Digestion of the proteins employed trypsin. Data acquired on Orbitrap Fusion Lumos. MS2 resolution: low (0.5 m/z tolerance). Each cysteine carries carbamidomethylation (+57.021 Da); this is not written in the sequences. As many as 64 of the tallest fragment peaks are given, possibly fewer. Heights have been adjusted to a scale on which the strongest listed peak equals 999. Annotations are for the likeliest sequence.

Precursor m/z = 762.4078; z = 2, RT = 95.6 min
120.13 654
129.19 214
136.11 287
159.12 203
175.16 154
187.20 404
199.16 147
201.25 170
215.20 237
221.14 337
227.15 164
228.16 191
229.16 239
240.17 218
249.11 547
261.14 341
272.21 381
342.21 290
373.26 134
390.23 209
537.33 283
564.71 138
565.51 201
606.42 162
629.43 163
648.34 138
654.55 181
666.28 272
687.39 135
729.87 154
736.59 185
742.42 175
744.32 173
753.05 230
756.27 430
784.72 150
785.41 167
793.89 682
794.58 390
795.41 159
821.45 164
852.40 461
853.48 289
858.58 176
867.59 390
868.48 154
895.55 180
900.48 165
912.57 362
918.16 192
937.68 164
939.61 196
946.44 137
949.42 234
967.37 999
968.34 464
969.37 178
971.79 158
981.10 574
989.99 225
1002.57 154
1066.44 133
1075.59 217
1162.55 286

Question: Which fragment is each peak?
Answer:
175.16 → y1 +R
272.21 → y2 +P
742.42 → y6
912.57 → y8 +GL
1075.59 → y9 +Y
1162.55 → y10 +S
249.11 → b2 +TF
895.55 → y8-NH3
221.14 → a2
120.13 → imm. F
136.11 → imm. Y

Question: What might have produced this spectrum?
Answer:
  TFLSYGLDELIPR - 0.99

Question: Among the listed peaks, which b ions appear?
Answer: b2.

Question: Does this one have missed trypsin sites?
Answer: None were missed.